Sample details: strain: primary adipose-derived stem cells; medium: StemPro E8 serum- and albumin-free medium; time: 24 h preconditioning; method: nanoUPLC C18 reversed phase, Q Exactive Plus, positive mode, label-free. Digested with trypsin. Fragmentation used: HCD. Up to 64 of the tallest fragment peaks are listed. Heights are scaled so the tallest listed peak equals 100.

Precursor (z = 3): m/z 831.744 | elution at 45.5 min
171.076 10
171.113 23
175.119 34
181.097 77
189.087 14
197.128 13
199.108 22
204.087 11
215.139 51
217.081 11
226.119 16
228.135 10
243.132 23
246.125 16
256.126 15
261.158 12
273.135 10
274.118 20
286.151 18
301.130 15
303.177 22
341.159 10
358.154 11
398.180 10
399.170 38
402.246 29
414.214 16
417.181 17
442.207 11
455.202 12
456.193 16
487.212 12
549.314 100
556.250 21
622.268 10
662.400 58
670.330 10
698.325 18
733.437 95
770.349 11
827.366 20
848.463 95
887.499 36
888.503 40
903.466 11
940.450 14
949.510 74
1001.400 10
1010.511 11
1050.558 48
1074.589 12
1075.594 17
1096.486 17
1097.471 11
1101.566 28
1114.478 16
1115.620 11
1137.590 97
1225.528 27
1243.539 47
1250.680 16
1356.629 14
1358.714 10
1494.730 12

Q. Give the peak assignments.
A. y_1 (175.119), y_2 (303.177), y_3 (402.246), y_4 (549.314), y_5 (662.400), y_6 (733.437), y_7 (848.463), y_8 (949.510), y_9 (1050.558), y_10 (1137.590), y_11 (1250.680), y_13 (1494.730), y_17++ (1010.511), b_3 (417.181), b_10 (1243.539), b_10++ (622.268), b_11 (1356.629), y_2-NH3 (286.151), b_3-H2O (399.170), b_4-H2O (456.193), b_9-H2O (1096.486), b_9-NH3 (1097.471), b_10-H2O (1225.528), internal ST-H2O (171.076), internal ST (189.087), internal EI-CO (215.139), internal TD (217.081), internal VQ (228.135), internal EI (243.132), internal IF (261.158), internal WN-CO (273.135), internal WN (301.130), internal GPW (341.159), internal PWN (398.180), internal GPWN (455.202), internal NKDE (487.212), internal PWNKDE (770.349)

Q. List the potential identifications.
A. [Carbamyl]-ELMGPWNKDEISTTDAIFVQR (almost certain, 99%)

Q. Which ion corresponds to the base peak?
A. Ion y_4 is the peak at m/z 549.314: the last 4 residues (FVQR), charge 1+.